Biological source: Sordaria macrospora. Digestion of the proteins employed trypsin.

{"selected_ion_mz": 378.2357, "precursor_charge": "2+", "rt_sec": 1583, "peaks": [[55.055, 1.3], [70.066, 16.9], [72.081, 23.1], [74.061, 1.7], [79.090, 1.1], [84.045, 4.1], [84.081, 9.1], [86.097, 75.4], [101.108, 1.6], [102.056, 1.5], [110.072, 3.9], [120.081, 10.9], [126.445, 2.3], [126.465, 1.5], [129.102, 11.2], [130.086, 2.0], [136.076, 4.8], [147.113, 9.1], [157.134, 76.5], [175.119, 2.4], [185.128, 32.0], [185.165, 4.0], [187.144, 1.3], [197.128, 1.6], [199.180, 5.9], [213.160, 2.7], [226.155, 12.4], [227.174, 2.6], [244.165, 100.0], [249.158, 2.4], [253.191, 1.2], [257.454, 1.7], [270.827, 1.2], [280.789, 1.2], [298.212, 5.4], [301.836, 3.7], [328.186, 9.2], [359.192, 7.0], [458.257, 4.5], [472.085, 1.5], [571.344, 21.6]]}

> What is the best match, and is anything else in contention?
1. ALLVDPK - 0.99

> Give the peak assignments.
- y1, 147.113
- y2, 244.165
- y3, 359.192
- y4, 458.257
- y5, 571.344
- b2, 185.128
- b3, 298.212
- y1-H2O, 129.102
- y1-NH3, 130.086
- y2-H2O, 226.155
- a2, 157.134
- int LV-CO, 185.165
- int LL-CO, 199.180
- int LV, 213.160
- int LL, 227.174
- int LVD, 328.186
- imm P, 70.066
- imm V, 72.081
- imm K-NH3, 84.081
- imm L/I, 86.097
- imm K, 101.108

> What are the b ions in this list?
b2 and b3.

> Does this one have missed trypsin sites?
No.

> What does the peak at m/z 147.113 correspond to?
The peak at m/z 147.113 comes from y1, that is, the last residue (K), charge 1+.